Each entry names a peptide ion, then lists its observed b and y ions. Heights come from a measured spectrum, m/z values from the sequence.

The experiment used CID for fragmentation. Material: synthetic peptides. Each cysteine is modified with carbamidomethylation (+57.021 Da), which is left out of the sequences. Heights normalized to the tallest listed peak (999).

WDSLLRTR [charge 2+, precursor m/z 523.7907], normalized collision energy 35
175.119,23 "y1";
273.180,6 "y4++";
276.167,25 "y2";
302.114,23 "b2";
329.722,13 "y5++";
373.238,999 "y6++";
389.146,21 "b3";
430.751,35 "y7++";
432.268,15 "y3";
436.735,1 "b7++";
502.230,29 "b4";
545.352,21 "y4";
615.314,2 "b5";
658.436,5 "y5";
745.468,29 "y6";
771.415,19 "b6";
860.495,9 "y7";
872.462,26 "b7"

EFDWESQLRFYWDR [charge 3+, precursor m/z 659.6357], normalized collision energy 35
277.118,20 "b2";
290.146,20 "y2";
392.145,9 "b3";
393.682,16 "y5++";
471.733,169 "y6++";
476.225,151 "y3";
578.225,57 "b4";
592.304,109 "y8++";
596.275,88 "b9++";
635.820,833 "y9++";
639.289,96 "y4";
669.809,5 "b10++";
700.341,999 "y10++";
707.267,15 "b5";
751.341,11 "b11++";
786.357,210 "y5";
793.381,184 "y11++";
794.299,33 "b6";
844.381,13 "b12++";
850.894,292 "y12++";
901.894,23 "b13++";
922.358,5 "b7";
942.458,7 "y6";
1035.442,3 "b8";
1055.542,3 "y7"

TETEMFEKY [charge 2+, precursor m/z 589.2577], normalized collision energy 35
182.081,131 "y1";
231.098,358 "b2";
310.176,269 "y2";
332.145,63 "b3";
359.167,2 "y5++";
423.689,3 "y6++";
439.219,124 "y3";
461.188,63 "b4";
474.213,52 "y7++";
498.721,96 "b8++";
538.734,16 "y8++";
592.228,17 "b5";
717.328,206 "y5";
739.297,90 "b6";
846.370,161 "y6";
868.339,291 "b7";
947.418,999 "y7";
996.434,361 "b8";
1076.460,14 "y8"

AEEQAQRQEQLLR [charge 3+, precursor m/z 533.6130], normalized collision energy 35
175.119,28 "y1";
201.087,113 "b2";
201.147,113 "y3++";
265.176,4 "y4++";
288.203,27 "y2";
330.130,37 "b3";
393.727,10 "y6++";
401.287,58 "y3";
407.196,34 "b7++";
458.188,36 "b4";
471.778,195 "y7++";
529.225,18 "b5";
529.346,18 "y4";
535.747,2 "b9++";
535.807,2 "y8++";
571.325,243 "y9++";
599.776,40 "b10++";
635.355,263 "y10++";
656.318,31 "b11++";
657.284,51 "b6";
658.388,74 "y5";
699.876,999 "y11++";
712.860,20 "b12++";
764.397,48 "y12++";
786.447,36 "y6";
813.385,9 "b7";
941.444,3 "b8";
942.548,3 "y7";
1070.486,3 "b9";
1070.607,3 "y8"

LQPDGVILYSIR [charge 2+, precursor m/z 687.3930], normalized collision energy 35
242.150,157 "b2";
288.203,5 "y2";
339.203,2 "b3";
375.235,29 "y3";
382.737,1 "y6++";
432.271,1 "y7++";
454.230,6 "b4";
511.251,4 "b5";
518.295,1 "y9++";
538.298,43 "y4";
566.822,761 "y10++";
610.320,46 "b6";
630.851,12 "y11++";
651.382,46 "y5";
723.404,22 "b7";
764.466,82 "y6";
836.488,28 "b8";
863.535,9 "y7";
920.556,33 "y8";
999.551,26 "b9";
1035.583,8 "y9";
1086.583,6 "b10";
1132.636,999 "y10";
1199.667,3 "b11";
1260.695,1 "y11"

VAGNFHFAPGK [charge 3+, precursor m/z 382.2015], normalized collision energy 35
147.113,26 "y1";
151.097,2 "y3++";
171.113,999 "b2";
204.134,9 "y2";
228.134,15 "b3";
260.150,3 "y5++";
301.187,207 "y3";
313.656,152 "b6++";
328.679,47 "y6++";
342.177,21 "b4";
372.224,93 "y4";
387.190,1 "b7++";
402.214,126 "y7++";
422.709,14 "b8++";
459.235,93 "y8++";
471.235,14 "b9++";
499.746,49 "b10++";
519.293,180 "y5";
626.305,10 "b6";
656.352,54 "y6";
773.373,3 "b7";
803.420,12 "y7";
844.410,18 "b8"

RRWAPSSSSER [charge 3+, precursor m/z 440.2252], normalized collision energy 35
157.108,92 "b2++";
175.119,461 "y1";
196.100,4 "y3++";
239.616,8 "y4++";
250.148,65 "b3++";
283.132,16 "y5++";
285.667,144 "b4++";
304.162,56 "y2";
313.210,97 "b2";
326.648,56 "y6++";
334.193,69 "b5++";
375.175,207 "y7++";
377.709,93 "b6++";
391.194,119 "y3";
410.693,42 "y8++";
421.225,76 "b7++";
464.741,44 "b8++";
478.226,232 "y4";
499.289,166 "b3";
503.733,16 "y9++";
508.257,277 "b9++";
565.258,357 "y5";
570.326,42 "b4";
572.778,999 "b10++";
581.784,305 "y10++";
652.290,259 "y6";
667.379,7 "b5";
749.342,189 "y7";
754.411,4 "b6";
820.380,62 "y8";
841.443,1 "b7";
928.475,3 "b8";
1006.459,40 "y9";
1015.507,3 "b9"

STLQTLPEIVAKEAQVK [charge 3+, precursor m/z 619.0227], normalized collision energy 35
189.087,26 "b2";
223.142,1 "y4++";
246.181,2 "y2";
287.663,1 "y5++";
302.171,23 "b3";
351.711,3 "y6++";
374.240,2 "y3";
387.229,5 "y7++";
430.230,56 "b4";
436.764,8 "y8++";
445.277,7 "y4";
493.306,36 "y9++";
531.277,40 "b5";
557.827,11 "y10++";
574.320,14 "y5";
606.353,451 "y11++";
641.374,1 "b12++";
644.361,32 "b6";
662.895,350 "y12++";
702.414,7 "y6";
713.419,999 "y13++";
741.414,2 "b7";
773.452,8 "y7";
777.448,783 "y14++";
805.443,6 "b15++";
833.991,385 "y15++";
854.978,7 "b16++";
872.520,4 "y8";
983.541,4 "b9";
985.604,2 "y9";
1114.647,1 "y10";
1153.646,1 "b11";
1211.699,4 "y11";
1281.741,1 "b12"